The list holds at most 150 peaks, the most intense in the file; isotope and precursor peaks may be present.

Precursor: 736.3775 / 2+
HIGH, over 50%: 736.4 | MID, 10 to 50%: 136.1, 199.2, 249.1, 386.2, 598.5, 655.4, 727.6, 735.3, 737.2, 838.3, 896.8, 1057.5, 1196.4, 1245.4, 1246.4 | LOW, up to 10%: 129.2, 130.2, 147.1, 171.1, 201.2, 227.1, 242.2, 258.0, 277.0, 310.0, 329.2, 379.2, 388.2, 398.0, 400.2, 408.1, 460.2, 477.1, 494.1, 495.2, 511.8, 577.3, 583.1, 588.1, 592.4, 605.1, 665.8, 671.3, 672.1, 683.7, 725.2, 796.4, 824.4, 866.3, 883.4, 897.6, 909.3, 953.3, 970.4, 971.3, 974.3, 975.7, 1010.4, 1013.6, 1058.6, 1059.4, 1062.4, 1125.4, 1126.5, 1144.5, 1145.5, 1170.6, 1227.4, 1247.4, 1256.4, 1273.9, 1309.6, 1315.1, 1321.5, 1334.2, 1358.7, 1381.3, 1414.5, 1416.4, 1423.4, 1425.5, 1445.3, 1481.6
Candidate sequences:
- LLTSSSSLSTSSSSK (firm)
PTMs: none | Explained intensity: 24% | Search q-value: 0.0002 | Observed mass: 1470.740 Da | Order not shown by the fragments: L8-T10
Peaks accounted for:
129.2: y1-18
147.1: y1
199.2: a2
227.1: b2
408.1: y4
495.2: y5
727.6: parent-18(2+)
796.4: y8
883.4: y9
953.3: y10-17
970.4: y10
1057.5: y11
1058.6: y11 iso1
1144.5: y12
1145.5: y12 iso1
1245.4: y13
1246.4: y13 iso1
1358.7: y14

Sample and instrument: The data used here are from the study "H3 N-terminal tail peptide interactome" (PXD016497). The material is from Xenopus laevis. Sample details: material: egg extract; extract: biotinylated H3.3 N-terminal tail peptide pull-down, streptavidin beads. Proteolysis: trypsin. The instrument was Orbitrap Fusion, and the fragmentation method was HCD. Low-resolution MS/MS; allow 0.5 m/z on fragment masses.